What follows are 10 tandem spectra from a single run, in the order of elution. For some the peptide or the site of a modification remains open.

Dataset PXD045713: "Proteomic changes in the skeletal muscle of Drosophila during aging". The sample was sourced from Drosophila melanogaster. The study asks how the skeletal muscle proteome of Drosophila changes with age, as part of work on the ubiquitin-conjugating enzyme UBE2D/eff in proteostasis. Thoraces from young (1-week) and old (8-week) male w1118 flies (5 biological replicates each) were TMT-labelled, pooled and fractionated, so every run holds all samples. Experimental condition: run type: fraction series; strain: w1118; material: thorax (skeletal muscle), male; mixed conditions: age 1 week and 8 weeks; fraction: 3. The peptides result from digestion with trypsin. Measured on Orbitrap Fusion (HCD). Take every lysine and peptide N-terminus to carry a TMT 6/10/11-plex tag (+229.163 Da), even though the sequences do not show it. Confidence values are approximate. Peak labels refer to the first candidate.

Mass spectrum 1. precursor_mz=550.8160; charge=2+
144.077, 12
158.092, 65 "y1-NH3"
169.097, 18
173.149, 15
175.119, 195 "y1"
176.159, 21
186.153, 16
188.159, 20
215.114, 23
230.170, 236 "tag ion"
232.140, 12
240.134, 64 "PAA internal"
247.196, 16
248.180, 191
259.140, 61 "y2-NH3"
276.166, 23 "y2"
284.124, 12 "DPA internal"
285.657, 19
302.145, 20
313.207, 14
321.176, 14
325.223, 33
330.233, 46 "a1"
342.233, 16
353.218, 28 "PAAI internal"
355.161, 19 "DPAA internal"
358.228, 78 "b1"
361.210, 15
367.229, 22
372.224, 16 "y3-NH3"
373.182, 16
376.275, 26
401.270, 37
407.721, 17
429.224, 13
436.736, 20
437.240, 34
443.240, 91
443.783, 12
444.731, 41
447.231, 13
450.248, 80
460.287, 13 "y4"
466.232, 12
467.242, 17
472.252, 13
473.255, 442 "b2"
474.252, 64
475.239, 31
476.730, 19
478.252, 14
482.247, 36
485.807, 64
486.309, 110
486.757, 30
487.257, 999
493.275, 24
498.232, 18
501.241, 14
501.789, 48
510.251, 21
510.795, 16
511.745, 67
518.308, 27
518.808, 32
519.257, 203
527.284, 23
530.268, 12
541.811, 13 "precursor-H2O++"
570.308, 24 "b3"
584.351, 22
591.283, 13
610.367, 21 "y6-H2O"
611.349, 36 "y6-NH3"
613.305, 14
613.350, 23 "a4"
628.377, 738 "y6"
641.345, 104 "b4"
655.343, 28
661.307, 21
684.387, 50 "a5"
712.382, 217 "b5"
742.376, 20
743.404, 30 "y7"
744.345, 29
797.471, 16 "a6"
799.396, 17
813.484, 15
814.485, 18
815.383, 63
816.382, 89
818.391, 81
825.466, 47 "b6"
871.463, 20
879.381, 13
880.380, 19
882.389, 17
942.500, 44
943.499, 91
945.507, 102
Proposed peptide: QDPAAITR
How sure: firm
Bond coverage: 7 of 7
Protein's organism: Drosophila melanogaster
Precursor neutral mass: 1099.617 Da

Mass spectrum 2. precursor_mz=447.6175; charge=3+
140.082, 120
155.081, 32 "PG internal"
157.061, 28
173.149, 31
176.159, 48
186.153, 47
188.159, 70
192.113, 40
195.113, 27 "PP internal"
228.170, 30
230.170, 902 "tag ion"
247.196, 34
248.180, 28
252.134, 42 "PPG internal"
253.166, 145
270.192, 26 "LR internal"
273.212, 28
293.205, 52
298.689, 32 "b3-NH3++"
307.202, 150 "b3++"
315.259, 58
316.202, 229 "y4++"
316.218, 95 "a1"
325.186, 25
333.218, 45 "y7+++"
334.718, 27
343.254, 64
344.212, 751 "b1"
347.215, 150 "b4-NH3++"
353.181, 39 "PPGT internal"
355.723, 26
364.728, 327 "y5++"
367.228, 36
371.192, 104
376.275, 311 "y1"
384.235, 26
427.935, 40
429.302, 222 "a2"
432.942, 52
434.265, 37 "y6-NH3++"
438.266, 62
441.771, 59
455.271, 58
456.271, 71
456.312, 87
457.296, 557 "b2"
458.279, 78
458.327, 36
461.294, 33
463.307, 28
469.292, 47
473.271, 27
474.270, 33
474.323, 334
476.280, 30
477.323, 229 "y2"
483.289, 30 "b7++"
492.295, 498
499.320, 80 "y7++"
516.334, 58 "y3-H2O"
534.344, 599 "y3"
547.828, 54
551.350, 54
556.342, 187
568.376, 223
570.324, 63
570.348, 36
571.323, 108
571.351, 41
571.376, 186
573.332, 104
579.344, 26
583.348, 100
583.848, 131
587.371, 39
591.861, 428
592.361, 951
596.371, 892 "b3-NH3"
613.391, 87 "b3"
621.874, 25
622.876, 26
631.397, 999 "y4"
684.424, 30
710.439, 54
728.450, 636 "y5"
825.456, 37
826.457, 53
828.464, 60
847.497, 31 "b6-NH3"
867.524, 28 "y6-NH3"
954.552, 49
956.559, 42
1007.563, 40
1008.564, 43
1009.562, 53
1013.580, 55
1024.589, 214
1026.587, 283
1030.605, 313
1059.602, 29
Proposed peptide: NLRPPGTK
How sure: firm
Bond coverage: 7 of 7
Precursor neutral mass: 1339.831 Da

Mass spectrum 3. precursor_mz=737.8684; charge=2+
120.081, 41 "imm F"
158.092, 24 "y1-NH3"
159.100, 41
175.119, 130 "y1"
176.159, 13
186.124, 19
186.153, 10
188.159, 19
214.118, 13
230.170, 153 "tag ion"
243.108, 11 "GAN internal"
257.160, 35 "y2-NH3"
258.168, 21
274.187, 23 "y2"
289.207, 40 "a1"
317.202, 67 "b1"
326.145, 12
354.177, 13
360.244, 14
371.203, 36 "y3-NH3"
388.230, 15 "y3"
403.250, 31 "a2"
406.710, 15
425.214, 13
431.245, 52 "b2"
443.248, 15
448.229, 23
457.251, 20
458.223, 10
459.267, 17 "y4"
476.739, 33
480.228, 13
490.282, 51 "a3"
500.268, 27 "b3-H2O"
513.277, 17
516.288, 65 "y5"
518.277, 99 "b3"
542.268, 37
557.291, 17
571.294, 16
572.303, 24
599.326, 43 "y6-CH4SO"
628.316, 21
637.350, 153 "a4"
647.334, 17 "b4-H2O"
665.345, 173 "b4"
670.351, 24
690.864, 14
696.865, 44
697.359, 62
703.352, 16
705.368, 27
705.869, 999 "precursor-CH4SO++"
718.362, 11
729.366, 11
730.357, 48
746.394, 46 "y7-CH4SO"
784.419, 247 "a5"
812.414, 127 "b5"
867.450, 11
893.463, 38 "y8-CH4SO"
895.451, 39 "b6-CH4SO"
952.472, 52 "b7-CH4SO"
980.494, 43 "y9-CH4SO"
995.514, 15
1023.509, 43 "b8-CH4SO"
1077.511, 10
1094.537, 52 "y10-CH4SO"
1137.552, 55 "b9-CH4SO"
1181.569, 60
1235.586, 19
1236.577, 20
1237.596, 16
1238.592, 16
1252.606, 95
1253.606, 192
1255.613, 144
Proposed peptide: SNSFFM[+15.9949]GANVR
How sure: firm
Bond coverage: 10 of 10
Protein's organism: Drosophila melanogaster
Precursor neutral mass: 1473.722 Da

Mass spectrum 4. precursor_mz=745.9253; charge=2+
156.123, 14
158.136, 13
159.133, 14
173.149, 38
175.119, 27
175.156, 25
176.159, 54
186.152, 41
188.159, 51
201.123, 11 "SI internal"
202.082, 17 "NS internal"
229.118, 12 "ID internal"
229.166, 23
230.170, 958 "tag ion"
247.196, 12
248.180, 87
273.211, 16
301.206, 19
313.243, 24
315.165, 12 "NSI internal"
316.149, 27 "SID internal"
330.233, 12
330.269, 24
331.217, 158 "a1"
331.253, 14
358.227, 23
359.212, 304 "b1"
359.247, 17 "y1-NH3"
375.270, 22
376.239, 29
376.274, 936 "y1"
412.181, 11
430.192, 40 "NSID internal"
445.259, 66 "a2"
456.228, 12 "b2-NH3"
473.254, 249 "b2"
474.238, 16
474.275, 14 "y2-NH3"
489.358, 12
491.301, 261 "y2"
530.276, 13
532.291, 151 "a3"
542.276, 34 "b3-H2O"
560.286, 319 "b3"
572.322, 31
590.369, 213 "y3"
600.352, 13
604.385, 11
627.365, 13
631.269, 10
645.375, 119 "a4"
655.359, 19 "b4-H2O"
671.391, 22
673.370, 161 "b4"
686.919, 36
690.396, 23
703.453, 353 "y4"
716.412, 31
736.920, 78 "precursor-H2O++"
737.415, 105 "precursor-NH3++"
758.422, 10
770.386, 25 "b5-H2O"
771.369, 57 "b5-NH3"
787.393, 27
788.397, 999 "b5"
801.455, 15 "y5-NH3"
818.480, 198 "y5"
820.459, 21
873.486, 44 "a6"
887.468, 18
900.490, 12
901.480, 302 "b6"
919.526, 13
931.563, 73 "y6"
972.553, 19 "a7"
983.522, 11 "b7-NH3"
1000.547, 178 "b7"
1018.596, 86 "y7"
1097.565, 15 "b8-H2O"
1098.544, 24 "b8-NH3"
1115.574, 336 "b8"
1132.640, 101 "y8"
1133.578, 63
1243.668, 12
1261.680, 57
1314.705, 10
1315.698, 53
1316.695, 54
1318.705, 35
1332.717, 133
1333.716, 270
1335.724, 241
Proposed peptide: ENSIDIVDK
How sure: firm
Bond coverage: 8 of 8
Precursor neutral mass: 1489.836 Da

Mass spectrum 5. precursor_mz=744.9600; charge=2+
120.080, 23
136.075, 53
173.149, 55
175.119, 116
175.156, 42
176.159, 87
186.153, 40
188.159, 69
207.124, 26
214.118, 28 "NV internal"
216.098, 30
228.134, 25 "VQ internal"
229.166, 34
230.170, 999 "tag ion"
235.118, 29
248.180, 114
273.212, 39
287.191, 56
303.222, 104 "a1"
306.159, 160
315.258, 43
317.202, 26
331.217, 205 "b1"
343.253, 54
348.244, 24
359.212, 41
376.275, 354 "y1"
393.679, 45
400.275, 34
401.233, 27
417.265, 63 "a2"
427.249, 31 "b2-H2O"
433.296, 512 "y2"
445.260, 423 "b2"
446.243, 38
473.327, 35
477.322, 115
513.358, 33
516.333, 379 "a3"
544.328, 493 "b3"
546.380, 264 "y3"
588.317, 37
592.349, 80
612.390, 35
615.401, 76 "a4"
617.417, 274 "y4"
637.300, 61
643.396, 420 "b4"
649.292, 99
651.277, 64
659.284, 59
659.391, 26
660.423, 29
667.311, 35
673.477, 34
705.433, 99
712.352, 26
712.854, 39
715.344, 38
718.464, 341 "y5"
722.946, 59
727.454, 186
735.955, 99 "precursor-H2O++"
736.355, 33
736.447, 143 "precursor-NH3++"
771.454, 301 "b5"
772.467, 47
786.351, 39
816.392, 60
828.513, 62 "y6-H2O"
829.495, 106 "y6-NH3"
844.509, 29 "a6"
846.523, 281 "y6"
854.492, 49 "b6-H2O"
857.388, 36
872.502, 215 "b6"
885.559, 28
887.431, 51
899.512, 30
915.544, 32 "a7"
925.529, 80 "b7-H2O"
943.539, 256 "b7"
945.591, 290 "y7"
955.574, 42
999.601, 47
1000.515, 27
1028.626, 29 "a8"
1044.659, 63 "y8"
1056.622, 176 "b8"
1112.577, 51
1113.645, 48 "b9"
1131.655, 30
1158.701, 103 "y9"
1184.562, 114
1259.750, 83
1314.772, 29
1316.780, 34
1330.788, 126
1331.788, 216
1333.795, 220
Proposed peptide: TNVVQTAIGK
How sure: firm
Bond coverage: 9 of 9
Protein's organism: Drosophila melanogaster
Precursor neutral mass: 1487.905 Da

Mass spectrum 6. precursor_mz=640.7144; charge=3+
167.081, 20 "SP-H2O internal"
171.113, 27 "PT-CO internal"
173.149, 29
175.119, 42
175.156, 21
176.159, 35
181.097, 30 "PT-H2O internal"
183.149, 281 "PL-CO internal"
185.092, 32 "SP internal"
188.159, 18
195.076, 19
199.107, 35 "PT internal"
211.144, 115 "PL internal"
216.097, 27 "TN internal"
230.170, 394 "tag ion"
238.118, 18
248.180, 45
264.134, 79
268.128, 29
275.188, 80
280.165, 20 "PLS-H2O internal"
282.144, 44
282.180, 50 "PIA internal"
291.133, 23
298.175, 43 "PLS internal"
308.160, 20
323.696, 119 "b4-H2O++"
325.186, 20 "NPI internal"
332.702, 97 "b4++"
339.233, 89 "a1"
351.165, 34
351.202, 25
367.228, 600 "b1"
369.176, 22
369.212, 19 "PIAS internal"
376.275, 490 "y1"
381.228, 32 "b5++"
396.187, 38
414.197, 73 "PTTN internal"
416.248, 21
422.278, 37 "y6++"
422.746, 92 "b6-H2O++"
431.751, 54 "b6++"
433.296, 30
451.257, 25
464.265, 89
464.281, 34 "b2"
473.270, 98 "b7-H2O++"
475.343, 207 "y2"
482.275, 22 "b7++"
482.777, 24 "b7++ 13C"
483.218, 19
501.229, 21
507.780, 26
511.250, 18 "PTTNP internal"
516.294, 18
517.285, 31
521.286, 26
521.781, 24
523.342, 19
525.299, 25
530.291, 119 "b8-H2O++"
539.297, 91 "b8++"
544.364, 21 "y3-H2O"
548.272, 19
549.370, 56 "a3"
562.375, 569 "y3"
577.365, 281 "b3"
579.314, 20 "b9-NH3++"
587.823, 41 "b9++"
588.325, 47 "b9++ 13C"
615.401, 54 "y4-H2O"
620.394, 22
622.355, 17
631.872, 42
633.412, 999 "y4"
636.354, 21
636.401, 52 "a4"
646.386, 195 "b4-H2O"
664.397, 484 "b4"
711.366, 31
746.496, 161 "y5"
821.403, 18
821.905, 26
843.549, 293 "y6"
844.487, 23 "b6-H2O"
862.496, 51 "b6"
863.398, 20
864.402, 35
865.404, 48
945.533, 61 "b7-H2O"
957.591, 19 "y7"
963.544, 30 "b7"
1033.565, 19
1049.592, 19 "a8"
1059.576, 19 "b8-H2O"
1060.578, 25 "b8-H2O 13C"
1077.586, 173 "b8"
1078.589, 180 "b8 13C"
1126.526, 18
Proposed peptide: HPLSPTTNPIASVK
How sure: firm
Bond coverage: 13 of 13
Protein's organism: Drosophila melanogaster
Precursor neutral mass: 1919.121 Da

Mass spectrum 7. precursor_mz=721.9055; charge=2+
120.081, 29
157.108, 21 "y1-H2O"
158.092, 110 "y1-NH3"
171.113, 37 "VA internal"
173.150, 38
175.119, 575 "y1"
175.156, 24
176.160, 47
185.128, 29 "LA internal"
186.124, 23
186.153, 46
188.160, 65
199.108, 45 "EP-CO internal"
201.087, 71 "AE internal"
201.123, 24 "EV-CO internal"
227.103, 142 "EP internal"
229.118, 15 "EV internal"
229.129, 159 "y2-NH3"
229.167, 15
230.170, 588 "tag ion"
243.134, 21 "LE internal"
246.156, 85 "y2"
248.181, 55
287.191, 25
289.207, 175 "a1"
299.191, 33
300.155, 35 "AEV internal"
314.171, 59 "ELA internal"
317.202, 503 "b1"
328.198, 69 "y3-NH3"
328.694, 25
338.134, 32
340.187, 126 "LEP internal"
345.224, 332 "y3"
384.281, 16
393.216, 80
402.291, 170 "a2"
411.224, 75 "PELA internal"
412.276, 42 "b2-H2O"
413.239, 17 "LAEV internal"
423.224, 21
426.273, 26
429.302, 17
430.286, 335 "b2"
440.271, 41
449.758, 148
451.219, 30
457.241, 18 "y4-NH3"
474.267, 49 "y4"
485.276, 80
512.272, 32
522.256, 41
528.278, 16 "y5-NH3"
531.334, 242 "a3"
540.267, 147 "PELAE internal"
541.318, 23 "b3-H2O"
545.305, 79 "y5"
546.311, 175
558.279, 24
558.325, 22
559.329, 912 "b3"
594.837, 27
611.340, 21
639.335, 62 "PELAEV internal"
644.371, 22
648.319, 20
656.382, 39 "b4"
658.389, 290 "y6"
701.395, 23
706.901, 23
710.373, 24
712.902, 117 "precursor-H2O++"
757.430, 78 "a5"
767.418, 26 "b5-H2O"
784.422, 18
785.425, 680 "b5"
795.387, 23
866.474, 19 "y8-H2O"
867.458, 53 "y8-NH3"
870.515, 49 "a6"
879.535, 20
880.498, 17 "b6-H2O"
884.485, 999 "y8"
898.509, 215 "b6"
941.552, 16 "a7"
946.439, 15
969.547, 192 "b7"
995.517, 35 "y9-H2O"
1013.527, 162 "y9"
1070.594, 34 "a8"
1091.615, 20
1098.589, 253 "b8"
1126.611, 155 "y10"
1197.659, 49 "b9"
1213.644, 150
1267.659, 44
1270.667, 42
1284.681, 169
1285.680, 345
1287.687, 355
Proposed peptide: SLEPELAEVAR
How sure: firm
Bond coverage: 10 of 10
Protein's organism: Drosophila melanogaster
Precursor neutral mass: 1441.796 Da

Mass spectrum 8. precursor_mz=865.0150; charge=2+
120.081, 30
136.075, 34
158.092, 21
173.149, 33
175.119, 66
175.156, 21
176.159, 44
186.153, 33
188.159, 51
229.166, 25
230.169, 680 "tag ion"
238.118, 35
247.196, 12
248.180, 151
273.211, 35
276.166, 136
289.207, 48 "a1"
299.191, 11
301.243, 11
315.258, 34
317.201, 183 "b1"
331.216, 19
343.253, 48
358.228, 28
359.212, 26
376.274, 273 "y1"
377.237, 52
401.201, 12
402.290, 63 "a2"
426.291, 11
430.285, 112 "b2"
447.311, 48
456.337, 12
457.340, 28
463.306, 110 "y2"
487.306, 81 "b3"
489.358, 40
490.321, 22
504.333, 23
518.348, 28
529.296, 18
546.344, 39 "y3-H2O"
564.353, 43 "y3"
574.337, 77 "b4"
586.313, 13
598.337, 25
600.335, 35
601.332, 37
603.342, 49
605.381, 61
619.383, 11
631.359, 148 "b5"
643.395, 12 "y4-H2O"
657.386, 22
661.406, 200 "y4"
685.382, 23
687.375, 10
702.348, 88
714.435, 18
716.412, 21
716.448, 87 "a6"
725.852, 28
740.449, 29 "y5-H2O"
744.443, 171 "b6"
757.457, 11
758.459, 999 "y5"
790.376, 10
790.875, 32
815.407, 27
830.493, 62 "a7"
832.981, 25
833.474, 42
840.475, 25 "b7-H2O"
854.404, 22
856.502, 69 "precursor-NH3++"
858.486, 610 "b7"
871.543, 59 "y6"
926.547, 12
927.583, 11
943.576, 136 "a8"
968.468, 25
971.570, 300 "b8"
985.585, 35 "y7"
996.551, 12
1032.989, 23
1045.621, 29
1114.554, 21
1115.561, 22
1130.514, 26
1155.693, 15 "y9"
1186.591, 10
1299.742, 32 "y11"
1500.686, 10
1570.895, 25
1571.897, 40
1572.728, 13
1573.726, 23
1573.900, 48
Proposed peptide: SLGSGLNLPPTSK
How sure: firm
Bond coverage: 12 of 12
Protein's organism: Drosophila melanogaster
Precursor neutral mass: 1728.015 Da

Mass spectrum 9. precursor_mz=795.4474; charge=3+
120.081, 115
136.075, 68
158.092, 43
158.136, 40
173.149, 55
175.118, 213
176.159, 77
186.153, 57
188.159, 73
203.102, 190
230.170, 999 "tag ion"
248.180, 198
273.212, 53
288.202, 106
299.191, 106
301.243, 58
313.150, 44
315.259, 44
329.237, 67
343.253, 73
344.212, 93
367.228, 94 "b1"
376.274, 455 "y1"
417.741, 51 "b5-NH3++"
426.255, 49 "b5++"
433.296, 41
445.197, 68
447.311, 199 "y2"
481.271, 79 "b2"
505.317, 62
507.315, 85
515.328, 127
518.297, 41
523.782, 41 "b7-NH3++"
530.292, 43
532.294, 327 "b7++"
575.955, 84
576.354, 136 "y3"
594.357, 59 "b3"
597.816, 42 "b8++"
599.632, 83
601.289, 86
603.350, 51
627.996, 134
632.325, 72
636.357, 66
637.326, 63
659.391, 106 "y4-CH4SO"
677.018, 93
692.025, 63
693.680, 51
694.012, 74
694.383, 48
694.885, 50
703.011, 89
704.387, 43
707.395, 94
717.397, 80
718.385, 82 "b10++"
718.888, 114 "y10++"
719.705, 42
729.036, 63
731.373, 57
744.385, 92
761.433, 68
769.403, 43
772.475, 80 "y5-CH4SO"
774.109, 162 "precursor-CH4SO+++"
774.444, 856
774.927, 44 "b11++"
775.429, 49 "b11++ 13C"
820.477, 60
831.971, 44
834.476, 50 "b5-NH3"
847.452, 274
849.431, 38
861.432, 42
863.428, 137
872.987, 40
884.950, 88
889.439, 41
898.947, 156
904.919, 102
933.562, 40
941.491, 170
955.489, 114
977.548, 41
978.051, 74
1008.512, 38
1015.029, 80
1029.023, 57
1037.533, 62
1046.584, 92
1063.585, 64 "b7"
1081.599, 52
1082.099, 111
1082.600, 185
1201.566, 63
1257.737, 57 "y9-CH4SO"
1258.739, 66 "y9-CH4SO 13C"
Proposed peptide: HNITRPDMIQLLM[+15.9949]EAK
How sure: tentative
Alternatives: HNITRPDM[+15.9949]IQLLMEAK, tentative
The fragments leave the site open.
Precursor neutral mass: 2383.320 Da

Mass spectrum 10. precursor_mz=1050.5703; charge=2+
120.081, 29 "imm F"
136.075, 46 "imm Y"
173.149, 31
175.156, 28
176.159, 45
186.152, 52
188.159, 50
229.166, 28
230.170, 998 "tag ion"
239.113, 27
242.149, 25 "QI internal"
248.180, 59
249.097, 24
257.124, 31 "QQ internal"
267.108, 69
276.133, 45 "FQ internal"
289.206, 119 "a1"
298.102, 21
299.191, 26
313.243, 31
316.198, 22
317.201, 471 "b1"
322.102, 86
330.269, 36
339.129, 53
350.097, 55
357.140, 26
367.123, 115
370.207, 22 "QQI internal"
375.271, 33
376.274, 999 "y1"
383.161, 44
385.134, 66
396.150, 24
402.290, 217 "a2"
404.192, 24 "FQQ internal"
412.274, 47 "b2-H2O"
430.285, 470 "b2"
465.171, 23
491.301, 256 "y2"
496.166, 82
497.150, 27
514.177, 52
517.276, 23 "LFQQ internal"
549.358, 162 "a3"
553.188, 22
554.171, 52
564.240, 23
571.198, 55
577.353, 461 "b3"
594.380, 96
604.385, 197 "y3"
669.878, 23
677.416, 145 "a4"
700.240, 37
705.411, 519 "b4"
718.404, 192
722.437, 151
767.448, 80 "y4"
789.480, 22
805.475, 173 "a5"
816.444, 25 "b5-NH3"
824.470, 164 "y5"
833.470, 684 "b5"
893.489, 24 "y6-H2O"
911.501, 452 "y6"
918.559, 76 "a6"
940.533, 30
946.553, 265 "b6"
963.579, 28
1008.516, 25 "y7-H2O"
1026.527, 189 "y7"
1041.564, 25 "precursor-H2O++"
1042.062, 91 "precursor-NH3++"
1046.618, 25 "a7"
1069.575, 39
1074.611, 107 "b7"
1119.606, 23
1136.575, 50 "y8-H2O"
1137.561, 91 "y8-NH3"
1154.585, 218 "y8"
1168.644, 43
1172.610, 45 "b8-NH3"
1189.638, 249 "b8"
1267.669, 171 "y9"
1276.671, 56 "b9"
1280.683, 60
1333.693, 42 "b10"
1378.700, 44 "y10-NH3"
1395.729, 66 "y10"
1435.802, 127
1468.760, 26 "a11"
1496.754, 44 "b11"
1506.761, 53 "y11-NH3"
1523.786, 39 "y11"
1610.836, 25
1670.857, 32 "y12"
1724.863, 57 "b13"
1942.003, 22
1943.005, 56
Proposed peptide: SLFQQIQDSGYLDK
How sure: firm
Bond coverage: 13 of 13
Protein's organism: Drosophila melanogaster
Precursor neutral mass: 2099.126 Da